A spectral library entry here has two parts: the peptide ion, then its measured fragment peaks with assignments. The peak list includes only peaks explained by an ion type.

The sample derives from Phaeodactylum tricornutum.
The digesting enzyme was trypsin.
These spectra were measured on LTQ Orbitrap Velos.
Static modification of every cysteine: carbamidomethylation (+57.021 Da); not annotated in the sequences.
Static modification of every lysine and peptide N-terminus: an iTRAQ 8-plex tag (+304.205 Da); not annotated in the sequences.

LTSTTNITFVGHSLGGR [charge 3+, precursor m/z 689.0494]
683.359 / 999 "y7"
922.513 / 759 "b6"
1030.543 / 709 "y10"
929.497 / 595 "y9"
782.427 / 528 "y8"
418.293 / 319 "b1"
489.278 / 319 "y5"
626.338 / 261 "y6"
808.466 / 181 "b5"
1136.648 / 166 "b8"
110.071 / 163 "immonium H"
342.183 / 160 "y7++"
707.420 / 137 "b4"
175.119 / 136 "y1"
1035.597 / 131 "b7"
391.717 / 131 "y8++"
790.458 / 127 "b5-H2O"
313.672 / 123 "y6++"
515.776 / 116 "y10++"
305.210 / 115 "cleaved tag"
519.342 / 112 "b2"
1118.636 / 111 "b8-H2O"
606.375 / 104 "b3"
1143.636 / 85 "y11"
249.123 / 79 "int. TF"
1257.672 / 76 "y12"
289.164 / 75 "y3"
904.497 / 75 "b6-H2O"
402.246 / 71 "y4"
465.253 / 70 "y9++"
157.097 / 64 "int. VG"
588.361 / 60 "b3-H2O"
216.097 / 49 "int. TN"
Confidence in the match: confident